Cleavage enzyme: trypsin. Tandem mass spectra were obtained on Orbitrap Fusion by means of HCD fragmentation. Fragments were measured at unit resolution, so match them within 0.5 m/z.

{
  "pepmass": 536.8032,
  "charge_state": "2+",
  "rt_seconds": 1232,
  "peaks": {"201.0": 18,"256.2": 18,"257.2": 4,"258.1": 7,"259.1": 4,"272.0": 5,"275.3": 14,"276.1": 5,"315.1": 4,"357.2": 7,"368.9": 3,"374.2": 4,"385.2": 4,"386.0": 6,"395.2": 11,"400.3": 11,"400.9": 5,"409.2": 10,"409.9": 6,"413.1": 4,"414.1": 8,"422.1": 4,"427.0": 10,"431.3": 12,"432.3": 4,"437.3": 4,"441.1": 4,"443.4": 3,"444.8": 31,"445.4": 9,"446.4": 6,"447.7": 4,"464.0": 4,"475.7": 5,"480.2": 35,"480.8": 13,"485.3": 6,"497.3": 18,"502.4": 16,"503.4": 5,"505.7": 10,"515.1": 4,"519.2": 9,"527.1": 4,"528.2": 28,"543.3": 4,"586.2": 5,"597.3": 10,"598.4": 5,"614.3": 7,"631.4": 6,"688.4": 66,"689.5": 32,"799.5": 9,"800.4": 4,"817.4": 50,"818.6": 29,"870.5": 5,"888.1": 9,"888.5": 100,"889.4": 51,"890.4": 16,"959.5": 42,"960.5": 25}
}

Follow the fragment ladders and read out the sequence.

The precursor ion (m/z 536.8032, charge 2+) has a neutral mass of 1071.592 Da.

y ladder, starting at 19.018 for water plus a proton, read from the C-terminus:
y2 275.3: +256.3 = tentatively K/Q + K/Q
y3 374.2: +98.9 = V
y4 431.3: +57.1 = G
y5 502.4: +71.1 = A
y6 631.4: +129.0 = E
y7 688.4: +57.0 = G
y8 817.4: +129.0 = E
y9 888.5: +71.1 = A
y10 959.5: +71.0 = A
Last y -> MH+ (whole peptide): 113.1 = L/I

b ions, from the N-terminus, starting at a proton (1.007):
b(n) 256.2: +255.2 = maybe R + V; order not shown
b(n) 385.2: +129.0 = E

These singly charged ions give only part of the sequence: LAAEGEAGV(256.3 Da). L = Leu or Ile.

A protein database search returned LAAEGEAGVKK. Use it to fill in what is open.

The gap of 256.3 is KK, calculated 256.190.
Calculated mass 1071.592 Da; observed 1071.592 Da.

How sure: almost certain
Ions assigned: b3 at 256.2; y2-17 at 258.1; y2 at 275.3; y3 at 374.2; b4 at 385.2; y8-18^2+ at 400.3; y8^2+ at 409.2; y4 at 431.3; y4 isotope at 432.3; y9^2+ at 444.8; y10^2+ at 480.2; y5-17 at 485.3; y5 at 502.4; y5 isotope at 503.4; a6 at 543.3; y6 at 631.4; y7 at 688.4; y7 isotope at 689.5; y8-18 at 799.5; y8 at 817.4; y8 isotope at 818.6; y9-18 at 870.5; y9 at 888.5; y9 isotope at 889.4; y10 at 959.5; y10 isotope at 960.5